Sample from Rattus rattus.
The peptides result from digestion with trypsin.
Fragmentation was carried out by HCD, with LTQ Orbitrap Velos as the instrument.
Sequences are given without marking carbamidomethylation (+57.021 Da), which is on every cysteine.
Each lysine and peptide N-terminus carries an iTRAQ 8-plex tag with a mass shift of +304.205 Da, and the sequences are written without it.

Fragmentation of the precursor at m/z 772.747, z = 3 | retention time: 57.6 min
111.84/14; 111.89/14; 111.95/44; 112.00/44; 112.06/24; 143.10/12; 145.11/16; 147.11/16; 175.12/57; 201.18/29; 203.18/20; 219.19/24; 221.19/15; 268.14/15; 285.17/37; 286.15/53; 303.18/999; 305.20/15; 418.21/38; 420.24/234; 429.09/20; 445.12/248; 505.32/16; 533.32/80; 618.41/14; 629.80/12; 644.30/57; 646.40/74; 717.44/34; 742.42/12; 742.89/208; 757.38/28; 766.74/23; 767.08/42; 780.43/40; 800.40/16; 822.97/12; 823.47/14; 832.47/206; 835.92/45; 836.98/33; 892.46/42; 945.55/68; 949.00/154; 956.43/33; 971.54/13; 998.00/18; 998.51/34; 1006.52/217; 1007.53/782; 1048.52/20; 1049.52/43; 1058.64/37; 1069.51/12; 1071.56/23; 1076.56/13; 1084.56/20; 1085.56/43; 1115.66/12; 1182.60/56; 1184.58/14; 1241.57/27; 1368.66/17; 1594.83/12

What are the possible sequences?
1. DLLADLIGCQRLPEDQR	99%

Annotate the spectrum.
175.12 (y1), 285.17 (y2-H2O), 286.15 (y2-NH3), 303.18 (y2), 418.21 (y3), 420.24 (b1), 505.32 (a2), 533.32 (b2), 618.41 (a3), 629.80 (y10²⁺), 644.30 (y5), 646.40 (b3), 717.44 (b4), 742.89 (y12²⁺), 757.38 (y6), 766.74 (precursor-H2O³⁺), 767.08 (precursor-NH3³⁺), 780.43 (b11²⁺), 800.40 (y13²⁺), 832.47 (b5), 835.92 (y14²⁺), 836.98 (b12²⁺), 892.46 (y15²⁺), 945.55 (b6), 949.00 (y16²⁺), 998.51 (b15-H2O²⁺), 1007.53 (b15²⁺), 1058.64 (b7), 1071.56 (b16²⁺), 1115.66 (b8), 1241.57 (y10-NH3)

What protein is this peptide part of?
Serine/threonine-protein kinase PRP4 homolog (Prp4k, Q5RKH1, Rattus norvegicus), residues 954 to 970 (not unique: other genes encoding it, 1).